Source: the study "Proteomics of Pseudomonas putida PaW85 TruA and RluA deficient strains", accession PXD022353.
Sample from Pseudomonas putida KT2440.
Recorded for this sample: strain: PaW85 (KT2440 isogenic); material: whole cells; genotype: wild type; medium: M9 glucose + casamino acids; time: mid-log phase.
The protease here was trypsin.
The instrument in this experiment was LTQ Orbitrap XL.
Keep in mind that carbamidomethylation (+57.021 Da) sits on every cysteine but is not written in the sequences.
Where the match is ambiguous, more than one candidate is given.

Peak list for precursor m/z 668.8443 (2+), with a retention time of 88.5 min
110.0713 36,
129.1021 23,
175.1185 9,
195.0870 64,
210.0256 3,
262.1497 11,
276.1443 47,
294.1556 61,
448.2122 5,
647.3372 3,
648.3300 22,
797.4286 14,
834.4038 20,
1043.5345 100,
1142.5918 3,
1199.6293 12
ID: HGVPLADETLER - probable, 90%
Calculated monoisotopic mass: 1335.6783 Da
Precursor error: -3.2 ppm
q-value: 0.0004
Protein match: 3-isopropylmalate dehydrogenase (leuB, Q88LE5)
Organism: Pseudomonas putida
Observed mass: 1335.674 Da
Peak assignments: [(110.0713, "immonium H"), (175.1185, "y1"), (195.0870, "b2"), (276.1443, "b3-H2O"), (294.1556, "b3"), (647.3372, "y5"), (1043.5345, "y9"), (1199.6293, "y11")]